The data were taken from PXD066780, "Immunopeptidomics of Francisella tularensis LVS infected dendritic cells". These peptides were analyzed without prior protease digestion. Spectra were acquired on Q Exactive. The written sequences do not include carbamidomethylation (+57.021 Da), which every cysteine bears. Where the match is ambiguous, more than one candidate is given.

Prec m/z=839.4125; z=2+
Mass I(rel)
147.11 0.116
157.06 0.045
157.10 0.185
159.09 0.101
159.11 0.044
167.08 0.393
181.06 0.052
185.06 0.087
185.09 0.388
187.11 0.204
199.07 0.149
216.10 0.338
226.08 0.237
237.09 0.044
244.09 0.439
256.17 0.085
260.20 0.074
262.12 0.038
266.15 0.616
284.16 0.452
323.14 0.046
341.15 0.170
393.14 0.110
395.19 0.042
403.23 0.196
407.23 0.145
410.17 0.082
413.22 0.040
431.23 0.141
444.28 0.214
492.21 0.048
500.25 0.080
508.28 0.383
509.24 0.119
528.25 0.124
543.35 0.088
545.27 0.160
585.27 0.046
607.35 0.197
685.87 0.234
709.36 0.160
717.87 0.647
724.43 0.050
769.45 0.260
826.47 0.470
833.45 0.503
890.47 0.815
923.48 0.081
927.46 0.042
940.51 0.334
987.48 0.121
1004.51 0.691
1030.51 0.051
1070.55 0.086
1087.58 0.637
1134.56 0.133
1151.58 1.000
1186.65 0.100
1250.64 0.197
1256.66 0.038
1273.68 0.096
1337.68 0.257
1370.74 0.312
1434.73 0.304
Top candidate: NEPSVFNGPEVTM(ox)LK (prob. 99%)
Mods: oxidation on M13
Monoisotopic mass: 1676.8080 Da
Matched intensity: 89%
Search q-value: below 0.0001
Protein's organism: Mus musculus
Stretches of unproven order: N1-E2, P9-E10
Peak identities:
- y1, 147.11
- int PS-28, 157.10
- int SV-28, 159.11
- int PS-18, 167.08
- int PS, 185.09
- int SV, 187.11
- a2, 216.10
- b2-18, 226.08
- b2, 244.09
- y2, 260.20
- int FN, 262.12
- int PSV-18, 266.15
- int PSV, 284.16
- b3-18, 323.14
- b3, 341.15
- y3, 407.23
- b4-18, 410.17
- int PSVF, 431.23
- y4-64, 444.28
- y4, 508.28
- b5-18, 509.24
- y5-64, 543.35
- int PSVFN, 545.27
- y5, 607.35
- y13-64^2, 685.87
- y13-17^2, 709.36
- y13^2, 717.87
- y7-64, 769.45
- y8-64, 826.47
- y7, 833.45
- y8, 890.47
- y9-64, 940.51
- y9-17, 987.48
- y9, 1004.51
- y10-64, 1087.58
- y10-17, 1134.56
- y10, 1151.58
- y11-64, 1186.65
- y11, 1250.64
- y12-64, 1273.68
- y12, 1337.68
- y13-64, 1370.74
- y13, 1434.73